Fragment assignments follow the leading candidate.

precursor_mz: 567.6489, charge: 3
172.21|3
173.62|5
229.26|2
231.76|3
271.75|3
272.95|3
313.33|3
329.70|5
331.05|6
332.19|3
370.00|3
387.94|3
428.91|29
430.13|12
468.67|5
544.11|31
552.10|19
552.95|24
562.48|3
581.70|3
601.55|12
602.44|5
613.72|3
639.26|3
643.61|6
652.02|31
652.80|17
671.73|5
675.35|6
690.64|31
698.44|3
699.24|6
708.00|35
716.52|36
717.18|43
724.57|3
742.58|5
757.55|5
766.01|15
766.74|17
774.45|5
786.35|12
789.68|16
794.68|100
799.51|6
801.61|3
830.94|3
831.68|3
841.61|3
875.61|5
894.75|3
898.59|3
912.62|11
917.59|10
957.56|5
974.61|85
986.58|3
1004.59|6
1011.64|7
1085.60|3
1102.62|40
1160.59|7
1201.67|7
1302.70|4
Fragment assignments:
- 552.10: y10++
- 601.55: y11++
- 652.02: y12++
- 690.64: y6
- 716.52: y13++
- 766.01: y14++
- 786.35: y15-NH3++
- 789.68: y7
- 794.68: y15++
- 912.62: b9
- 917.59: y8
- 974.61: y9
- 1011.64: b10
- 1102.62: y10
- 1201.67: y11
- 1302.70: y12
Leading candidate: LGVETVKGQVFDVGPR
Chance of being right: 0.99
Mods: none | Calculated monoisotopic mass: 1699.9257 Da | Share of listed intensity explained: 54% | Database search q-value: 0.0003 | Protein: Mitogen-activated protein kinase (MAPK3, A0A6J0U5L5) | Location: 24-39 | Organism: Pogona vitticeps

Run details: The sample under study is from Pogona vitticeps. The study profiles transcriptome and proteome changes across the hibernation season in a reptile, the central bearded dragon. Brain, heart and skeletal muscle were taken from three male animals per time point; proteomics compared late hibernation with 2 months post-arousal using label-free quantification. The digestion used trypsin. Source instrument: Orbitrap Fusion Lumos. Fragment tolerance: 0.5 m/z.